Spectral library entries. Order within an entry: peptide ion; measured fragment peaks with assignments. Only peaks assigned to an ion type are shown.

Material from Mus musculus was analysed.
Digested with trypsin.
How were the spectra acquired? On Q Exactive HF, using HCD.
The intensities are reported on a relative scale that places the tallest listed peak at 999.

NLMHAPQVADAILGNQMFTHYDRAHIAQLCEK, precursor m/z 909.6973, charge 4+
110.072	163 imm(H);
120.081	151 imm(F);
129.103	148 y(1)-H2O;
130.086	90 y(1)-NH3;
147.113	174 y(1);
200.139	194 a(2);
209.103	91 int. HA;
226.118	118 int. PQ;
228.134	197 b(2);
258.108	89 int. ADA;
396.695	126 b(7)²⁺;
446.229	266 b(8)²⁺;
481.749	166 b(9)²⁺;
496.234	147 b(4);
539.262	745 b(10)²⁺;
567.269	386 b(5);
574.780	457 b(11)²⁺;
691.344	178 y(6);
754.689	105 y(19)³⁺;
787.404	144 y(7)-NH3;
792.382	436 b(7);
842.914	111 y(14)²⁺;
843.422	174 y(14)²⁺ isotope;
891.455	188 b(8);
916.454	246 y(15)²⁺;
962.485	105 b(9);
981.962	189 y(16)²⁺;
1037.487	92 y(17)-NH3²⁺;
1045.993	92 y(17)²⁺;
1103.020	169 y(18)²⁺;
1123.019	220 y(19)-NH3²⁺;
1131.536	999 y(19)²⁺;
1148.549	540 b(11);
1179.569	151 y(20)-NH3²⁺;
1188.078	725 y(20)²⁺;
1244.605	137 y(21)²⁺;
1337.648	139 y(23)²⁺
Est. probability: 99%